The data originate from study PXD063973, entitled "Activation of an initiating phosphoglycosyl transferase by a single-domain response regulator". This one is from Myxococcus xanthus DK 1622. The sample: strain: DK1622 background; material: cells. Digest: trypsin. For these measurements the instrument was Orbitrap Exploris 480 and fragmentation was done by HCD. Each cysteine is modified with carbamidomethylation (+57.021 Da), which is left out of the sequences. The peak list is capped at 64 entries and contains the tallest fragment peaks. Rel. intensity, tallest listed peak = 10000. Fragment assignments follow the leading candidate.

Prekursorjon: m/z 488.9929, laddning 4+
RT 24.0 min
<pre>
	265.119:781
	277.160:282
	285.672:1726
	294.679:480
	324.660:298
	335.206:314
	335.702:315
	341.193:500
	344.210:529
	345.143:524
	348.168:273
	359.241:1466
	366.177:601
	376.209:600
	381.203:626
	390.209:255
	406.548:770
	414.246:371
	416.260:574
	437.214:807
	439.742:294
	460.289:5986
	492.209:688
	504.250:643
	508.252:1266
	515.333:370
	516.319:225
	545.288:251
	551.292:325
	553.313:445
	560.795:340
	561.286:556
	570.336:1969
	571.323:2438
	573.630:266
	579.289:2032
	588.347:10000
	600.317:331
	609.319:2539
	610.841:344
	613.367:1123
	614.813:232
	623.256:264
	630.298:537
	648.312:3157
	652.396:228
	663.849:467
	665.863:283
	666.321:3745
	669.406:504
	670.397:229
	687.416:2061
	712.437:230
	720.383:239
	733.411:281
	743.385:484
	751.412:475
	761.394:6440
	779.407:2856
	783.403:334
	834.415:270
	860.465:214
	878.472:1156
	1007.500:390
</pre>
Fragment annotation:
y3: 341.193
b3: 345.143
y11^3: 406.548
b4: 492.209
y9^2: 504.250
y10^2: 560.795
y11-H2O^2: 600.317
y11^2: 609.319
b5: 623.256
y12^2: 665.863
y7: 783.403
y9: 1007.500
Possible peptides:
1. SEQFMLPLSHDEVVHGK (confidence 0.90)
PTMs: none; Elemental formula: C86H133N23O27S; Precursor error: -1.9 ppm; Matched intensity: 11%; Backbone bonds with an ion: 8 of 16; Neutral mass: 1951.942 Da; Order not shown by the fragments: S1-Q3, S9-H10, D11-V14, H15-K17